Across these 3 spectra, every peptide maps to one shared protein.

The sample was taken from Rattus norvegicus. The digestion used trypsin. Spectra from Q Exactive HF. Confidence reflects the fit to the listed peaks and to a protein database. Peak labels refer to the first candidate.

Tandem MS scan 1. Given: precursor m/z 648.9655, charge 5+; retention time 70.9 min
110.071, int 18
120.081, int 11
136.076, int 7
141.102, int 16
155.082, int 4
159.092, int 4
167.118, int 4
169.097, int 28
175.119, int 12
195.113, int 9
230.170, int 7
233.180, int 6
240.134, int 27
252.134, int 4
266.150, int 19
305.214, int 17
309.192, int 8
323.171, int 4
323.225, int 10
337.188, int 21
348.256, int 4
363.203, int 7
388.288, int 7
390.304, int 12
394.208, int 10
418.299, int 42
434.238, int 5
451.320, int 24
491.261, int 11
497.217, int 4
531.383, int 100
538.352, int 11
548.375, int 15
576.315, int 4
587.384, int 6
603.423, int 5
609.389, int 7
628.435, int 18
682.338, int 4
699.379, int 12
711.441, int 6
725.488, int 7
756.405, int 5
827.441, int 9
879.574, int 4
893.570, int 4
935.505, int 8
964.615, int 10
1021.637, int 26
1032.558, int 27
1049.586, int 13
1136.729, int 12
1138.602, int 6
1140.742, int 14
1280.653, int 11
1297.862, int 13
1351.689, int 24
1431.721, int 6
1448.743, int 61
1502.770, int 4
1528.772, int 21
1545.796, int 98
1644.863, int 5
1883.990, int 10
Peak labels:
y1	175.119
y7	699.379
y10	1049.586
y12	1280.653
y13	1351.689
y14	1448.743
y15	1545.796
y16	1644.863
y19	1883.990
b1	418.299
b2	531.383
b3	628.435
b4	725.488
b6	893.570
b7	964.615
b8	1021.637
y9-17	935.505
y10-17	1032.558
y14-17	1431.721
y15-17	1528.772
a1	390.304
internal-PA-28	141.102
internal-GP	155.082
internal-PP-28	167.118
internal-PA	169.097
internal-PP	195.113
internal-PAA	240.134
internal-GPP	252.134
internal-PPA	266.150
internal-AGPP	323.171
internal-PPAA	337.188
internal-PPPA	363.203
internal-PPAAG	394.208
internal-PPPAA	434.238
internal-PPPAAG	491.261
internal-PPAAC(cam)	497.217
cleaved tag	305.214
Match: (tmtpro)-LLPPPAAGPPAAPAAVPPAAC(cam)PPRPTAPASR
Probability correct: 99%

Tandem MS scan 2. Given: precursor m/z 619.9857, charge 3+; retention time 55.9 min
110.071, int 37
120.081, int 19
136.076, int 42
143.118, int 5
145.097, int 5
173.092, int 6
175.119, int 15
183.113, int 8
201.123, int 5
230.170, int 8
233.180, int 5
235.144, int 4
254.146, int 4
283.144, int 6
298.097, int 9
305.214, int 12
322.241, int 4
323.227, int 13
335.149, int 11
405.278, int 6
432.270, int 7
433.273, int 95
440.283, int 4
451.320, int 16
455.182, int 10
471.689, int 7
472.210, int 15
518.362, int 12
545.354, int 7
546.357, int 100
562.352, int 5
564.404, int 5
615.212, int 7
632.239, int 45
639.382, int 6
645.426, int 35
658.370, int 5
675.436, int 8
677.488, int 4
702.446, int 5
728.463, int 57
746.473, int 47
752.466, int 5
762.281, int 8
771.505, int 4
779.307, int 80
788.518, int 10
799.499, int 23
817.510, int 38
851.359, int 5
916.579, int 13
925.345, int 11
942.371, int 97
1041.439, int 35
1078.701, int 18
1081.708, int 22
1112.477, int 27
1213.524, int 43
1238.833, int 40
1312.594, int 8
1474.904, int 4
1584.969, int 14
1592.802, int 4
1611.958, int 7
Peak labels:
y1	175.119
y2	335.149
y3	472.210
y4	632.239
y5	779.307
y6	942.371
y6^2	471.689
y7	1041.439
y8	1112.477
y9	1213.524
y10	1312.594
b1	433.273
b2	546.357
b3	645.426
b4	746.473
b5	817.510
b6	916.579
y3-17	455.182
y4-17	615.212
y5-17	762.281
y6-17	925.345
b4-18	728.463
b5-18	799.499
a1	405.278
a2	518.362
internal-TA-28	145.097
internal-TA	173.092
internal-VT-18	183.113
internal-VT	201.123
internal-C(cam)H	298.097
imm(H)	110.071
imm(F)	120.081
imm(Y)	136.076
cleaved tag	305.214
Match: (tmtpro)-QIVTAVYFC(cam)HC(cam)R
Probability correct: 99%

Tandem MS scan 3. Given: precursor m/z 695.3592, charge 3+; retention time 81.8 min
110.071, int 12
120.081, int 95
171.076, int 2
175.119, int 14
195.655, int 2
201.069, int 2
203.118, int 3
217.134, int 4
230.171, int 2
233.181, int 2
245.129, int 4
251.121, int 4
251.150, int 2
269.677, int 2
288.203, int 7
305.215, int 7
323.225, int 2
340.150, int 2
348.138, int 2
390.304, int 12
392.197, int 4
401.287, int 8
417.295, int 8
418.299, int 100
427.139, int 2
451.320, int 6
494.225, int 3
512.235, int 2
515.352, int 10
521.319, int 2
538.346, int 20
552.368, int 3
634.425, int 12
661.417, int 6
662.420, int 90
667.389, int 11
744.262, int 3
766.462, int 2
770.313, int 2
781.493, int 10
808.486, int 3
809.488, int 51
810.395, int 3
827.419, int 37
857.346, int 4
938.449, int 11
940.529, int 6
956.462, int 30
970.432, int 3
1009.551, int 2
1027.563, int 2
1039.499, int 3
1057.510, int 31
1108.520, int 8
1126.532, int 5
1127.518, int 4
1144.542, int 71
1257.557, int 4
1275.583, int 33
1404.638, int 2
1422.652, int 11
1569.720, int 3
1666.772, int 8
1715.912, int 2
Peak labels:
y1	175.119
y2	288.203
y3	401.287
y4	538.346
y4^2	269.677
y5	667.389
y6	827.419
y7	956.462
y8	1057.510
y9	1144.542
y10	1275.583
y11	1422.652
y12	1569.720
y13	1666.772
b1	418.299
b2	515.352
b3	662.420
b4	809.488
b5	940.529
b6	1027.563
y4-17	521.319
y6-17	810.395
y7-18	938.449
y8-18	1039.499
y9-18	1126.532
y9-17	1127.518
y11-18	1404.638
b6-18	1009.551
a1	390.304
a3	634.425
a4	781.493
internal-PF-28	217.134
internal-PF	245.129
internal-HL	251.150
internal-PFF	392.197
internal-C(cam)EH	427.139
imm(H)	110.071
imm(F)	120.081
cleaved tag	305.215
Match: (tmtpro)-IPFFMSTEC(cam)EHLIR
Probability correct: 99%

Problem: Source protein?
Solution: Serine/threonine-protein kinase SIK3 (Sik3, M0RD40).

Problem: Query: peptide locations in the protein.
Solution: LLPPPAAGPPAAPAAVPPAACPPRPTAPASR (26-56), QIVTAVYFCHCR (171-182), IPFFMSTECEHLIR (282-295).

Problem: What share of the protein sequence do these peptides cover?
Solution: They cover 4% of the protein, 57 of its 1369 residues.